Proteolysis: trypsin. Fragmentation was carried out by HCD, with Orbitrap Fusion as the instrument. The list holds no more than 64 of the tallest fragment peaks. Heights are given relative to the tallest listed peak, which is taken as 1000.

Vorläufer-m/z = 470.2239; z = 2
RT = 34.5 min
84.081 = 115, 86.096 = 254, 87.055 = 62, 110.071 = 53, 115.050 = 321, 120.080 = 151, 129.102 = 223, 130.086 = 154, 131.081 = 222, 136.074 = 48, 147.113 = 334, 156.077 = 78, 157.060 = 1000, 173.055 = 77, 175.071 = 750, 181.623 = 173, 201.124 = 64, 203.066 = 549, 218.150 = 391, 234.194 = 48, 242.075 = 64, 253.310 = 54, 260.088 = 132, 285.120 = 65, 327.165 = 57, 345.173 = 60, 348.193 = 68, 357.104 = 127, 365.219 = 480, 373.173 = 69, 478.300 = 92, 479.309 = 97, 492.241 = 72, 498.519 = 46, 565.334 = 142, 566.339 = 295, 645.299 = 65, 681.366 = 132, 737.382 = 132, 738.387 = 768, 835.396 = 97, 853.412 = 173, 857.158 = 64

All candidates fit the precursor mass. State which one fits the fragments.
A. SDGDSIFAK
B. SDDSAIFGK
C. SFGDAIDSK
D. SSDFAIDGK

Select A (SDGDSIFAK).

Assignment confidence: very high, 99%
Assigned peaks: {"147.113": "y1", "218.150": "y2", "365.219": "y3", "478.300": "y4", "565.334": "y5", "737.382": "y7", "203.066": "b2", "260.088": "b3", "129.102": "y1-H2O", "130.086": "y1-NH3", "201.124": "y2-NH3", "348.193": "y3-NH3", "242.075": "b3-H2O", "357.104": "b4-H2O", "175.071": "a2", "173.055": "internal DG", "373.173": "internal GDSI", "84.081": "immonium K-NH3", "86.096": "immonium L/I", "120.080": "immonium F"}